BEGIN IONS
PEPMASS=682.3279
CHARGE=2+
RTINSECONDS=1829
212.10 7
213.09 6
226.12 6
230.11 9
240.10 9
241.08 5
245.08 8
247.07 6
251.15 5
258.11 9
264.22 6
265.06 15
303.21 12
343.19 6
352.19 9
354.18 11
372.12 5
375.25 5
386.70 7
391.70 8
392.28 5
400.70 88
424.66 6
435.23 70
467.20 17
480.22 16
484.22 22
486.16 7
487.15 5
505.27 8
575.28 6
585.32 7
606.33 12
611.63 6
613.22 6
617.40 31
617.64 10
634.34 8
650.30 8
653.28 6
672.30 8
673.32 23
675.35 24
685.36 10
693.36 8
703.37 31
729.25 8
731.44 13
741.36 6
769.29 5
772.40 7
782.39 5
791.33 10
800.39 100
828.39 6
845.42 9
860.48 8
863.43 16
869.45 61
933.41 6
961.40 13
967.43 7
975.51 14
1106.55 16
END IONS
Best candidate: QEMDENPQQLK[Label:2H(4)], 0.99
Modifications: a SILAC label on K11 | Calculated mass: 1362.6387 Da | Matched intensity: 19% | Protein: B-cell antigen receptor complex-associated protein beta chain (CD79B, P40259) | Location: 80-90 | Organism: Homo sapiens
Assigned peaks:
m/z 617.40: y5
m/z 673.32: precursor-H2O++
m/z 1106.55: y9
m/z 975.51: y8
m/z 731.44: y6
m/z 230.11: a2
m/z 258.11: b2
m/z 240.10: b2-H2O
m/z 729.25: b6-H2O
m/z 860.48: y7
m/z 486.16: b4-H2O
m/z 264.22: y2
m/z 375.25: y3-NH3
m/z 241.08: b2-NH3
m/z 372.12: b3-NH3
m/z 487.15: b4-NH3
m/z 392.28: y3

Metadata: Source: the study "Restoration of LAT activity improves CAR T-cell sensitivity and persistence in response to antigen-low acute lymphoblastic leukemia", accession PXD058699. Organism: Homo sapiens. Recorded for this sample: strain: Jurkat (CD22BBz CAR clone) co-incubated with NALM6; material: cells; time: 15 min co-incubation; extract: phosphopeptides (TiO2 and Fe-NTA enrichment); fraction: high pH fraction 6. Protease for the digest: trypsin. Setup: Q Exactive HF-X, HCD.